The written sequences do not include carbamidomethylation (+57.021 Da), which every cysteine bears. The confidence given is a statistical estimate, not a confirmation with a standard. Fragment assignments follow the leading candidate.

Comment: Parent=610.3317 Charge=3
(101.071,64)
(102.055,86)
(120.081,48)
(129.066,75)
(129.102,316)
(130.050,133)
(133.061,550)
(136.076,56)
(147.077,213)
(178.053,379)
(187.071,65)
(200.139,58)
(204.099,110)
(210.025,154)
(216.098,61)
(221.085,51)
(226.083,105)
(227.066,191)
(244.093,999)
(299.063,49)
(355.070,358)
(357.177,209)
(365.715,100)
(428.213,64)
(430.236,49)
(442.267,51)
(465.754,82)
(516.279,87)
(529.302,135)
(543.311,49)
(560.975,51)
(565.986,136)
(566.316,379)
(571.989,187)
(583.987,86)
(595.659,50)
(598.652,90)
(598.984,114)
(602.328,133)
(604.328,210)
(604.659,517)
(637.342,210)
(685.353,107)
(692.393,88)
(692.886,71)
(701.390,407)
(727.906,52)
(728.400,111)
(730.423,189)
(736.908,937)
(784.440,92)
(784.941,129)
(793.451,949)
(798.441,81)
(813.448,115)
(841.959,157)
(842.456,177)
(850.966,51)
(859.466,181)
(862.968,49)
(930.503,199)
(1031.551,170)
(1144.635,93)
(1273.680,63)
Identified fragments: imm. Q = 101.07; imm. E = 102.06; y(1)-H2O = 129.07; y(1)-NH3 = 130.05; y(1) = 147.08; y(2)-NH3 = 187.07; internal AK = 200.14; y(2) = 204.10; a(2) = 216.10; b(2)-H2O = 226.08; b(2)-NH3 = 227.07; b(2) = 244.09; b(3) = 357.18; y(6)++ = 365.72; b(4) = 428.21; y(7)++ = 430.24; internal LAKE = 442.27; y(8)++ = 465.75; y(9)++ = 516.28; y(14)+++ = 529.30; y(15)+++ = 571.99; y(5) = 602.33; prec-H2O+++ = 604.33; prec-NH3+++ = 604.66; y(11)++ = 637.34; b(6) = 685.35; y(12)++ = 701.39; y(13)-H2O++ = 727.91; y(13)-NH3++ = 728.40; y(6) = 730.42; y(13)++ = 736.91; y(14)-H2O++ = 784.44; y(14)-NH3++ = 784.94; y(14)++ = 793.45; b(7) = 798.44; b(14)++ = 813.45; b(15)++ = 841.96; b(15)++ isotope = 842.46; y(7) = 859.47; y(8) = 930.50; y(9) = 1031.55; y(10) = 1144.64; y(11) = 1273.68
Likeliest peptide: DQLAKELTAEKRLEGQ
ID confidence: 99%
Modified residues: none
Elemental formula: C77H133N23O28
Matched intensity: 73%
Protein match: Chromogranin-A (CHGA, P10645)
Precursor neutral mass: 1827.973 Da

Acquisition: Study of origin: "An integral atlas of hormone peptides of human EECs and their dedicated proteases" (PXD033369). Sample: Homo sapiens. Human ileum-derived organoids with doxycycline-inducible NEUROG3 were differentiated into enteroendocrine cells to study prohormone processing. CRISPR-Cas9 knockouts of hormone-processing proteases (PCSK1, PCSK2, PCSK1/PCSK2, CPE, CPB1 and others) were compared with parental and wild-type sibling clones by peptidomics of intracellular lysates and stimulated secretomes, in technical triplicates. Recorded for this sample: genotype: wild type. No protease step here; the peptides were measured undigested. Instrument for these spectra: Orbitrap Exploris 480.